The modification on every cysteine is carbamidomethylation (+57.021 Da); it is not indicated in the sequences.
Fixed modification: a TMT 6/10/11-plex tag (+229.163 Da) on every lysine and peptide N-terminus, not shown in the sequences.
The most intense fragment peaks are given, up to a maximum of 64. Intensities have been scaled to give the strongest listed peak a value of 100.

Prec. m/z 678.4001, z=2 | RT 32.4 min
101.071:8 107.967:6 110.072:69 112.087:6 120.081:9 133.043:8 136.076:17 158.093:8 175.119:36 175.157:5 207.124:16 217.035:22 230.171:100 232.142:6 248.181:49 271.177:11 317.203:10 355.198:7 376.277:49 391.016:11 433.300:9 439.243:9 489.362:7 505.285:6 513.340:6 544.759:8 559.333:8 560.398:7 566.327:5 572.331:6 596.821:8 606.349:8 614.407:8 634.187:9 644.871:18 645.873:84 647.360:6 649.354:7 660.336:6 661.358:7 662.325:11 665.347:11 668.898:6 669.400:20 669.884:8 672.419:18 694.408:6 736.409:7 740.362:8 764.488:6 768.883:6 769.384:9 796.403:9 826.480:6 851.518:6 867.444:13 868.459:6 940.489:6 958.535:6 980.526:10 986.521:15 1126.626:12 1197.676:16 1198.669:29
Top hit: SSTSGFAIK [confident, 99%]
Modified residues: only the fixed ones | Chemical formula: C55[13C]8H104N12[15N]2O18 | Precursor mass error: -0.4 ppm | Share of listed intensity explained: 28% | Backbone bonds with an ion: 6 of 8 | Protein: Zinc finger CCCH-type antiviral protein 1 (Zc3hav1, Q8K3Y6) | Protein's organism: Rattus norvegicus | Order not shown by the fragments: S2-T3, G5-F6
Assignments: immonium F (120.081); tag ion (230.171); b1 (317.203); y1 (376.277); y2 (489.362); b3 (505.285); y3 (560.398); p-H2O(2+) (669.400); p-NH3(2+) (669.884); y5 (764.488); b6 (796.403); y6 (851.518); b7 (867.444); b8 (980.526)

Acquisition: Source organism: Rattus norvegicus. Sample conditions: material: adenohypophysis; multiplexed conditions: negative control and GnRH (gonadorelin) treated. Proteins were subjected to digestion with trypsin. Precursors were fragmented using HCD; instrument: Q Exactive HF.